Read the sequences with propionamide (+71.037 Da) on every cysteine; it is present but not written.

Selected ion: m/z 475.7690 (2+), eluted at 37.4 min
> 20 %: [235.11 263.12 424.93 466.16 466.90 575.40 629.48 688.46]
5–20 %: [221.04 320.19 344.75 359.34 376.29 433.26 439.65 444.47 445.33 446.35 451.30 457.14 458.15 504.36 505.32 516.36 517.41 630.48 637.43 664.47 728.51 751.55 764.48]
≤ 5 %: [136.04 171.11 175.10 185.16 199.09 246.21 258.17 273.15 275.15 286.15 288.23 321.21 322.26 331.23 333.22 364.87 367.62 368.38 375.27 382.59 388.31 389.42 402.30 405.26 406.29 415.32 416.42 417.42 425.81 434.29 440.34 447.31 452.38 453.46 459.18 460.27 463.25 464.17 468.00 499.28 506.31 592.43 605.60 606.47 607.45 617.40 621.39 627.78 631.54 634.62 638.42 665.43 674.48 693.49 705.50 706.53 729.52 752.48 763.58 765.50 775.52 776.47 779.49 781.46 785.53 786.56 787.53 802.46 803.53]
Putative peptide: YVIESLAR
Posterior probability: 0.99
Lower-ranked matches: nothing close
PTMs: none
Elemental formula: C43H71N11O13
Calculated mass: 949.5233 Da
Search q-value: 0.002
Measured neutral mass: 949.523 Da
Peaks accounted for:
175.10  y1
246.21  y2
359.34  y3
446.35  y4
575.40  y5
688.46  y6
263.12  b2
376.29  b3
505.32  b4
705.50  b6
235.11  a2
466.90  precursor-H2O^2
447.31  y4+i
506.31  b4+i

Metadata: Experimental condition: run type: fraction series; organism: Methanosaeta and Candidatus Velamenicoccus archaeovorus (enrichment culture); material: cells; medium: methanogenic medium with limonene as carbon source; fraction: gel slice 02. The protein sample was treated with trypsin for digestion. Spectra were acquired by CID fragmentation; the instrument was LTQ Orbitrap Velos. Expect fragment mass errors of up to 0.5 m/z.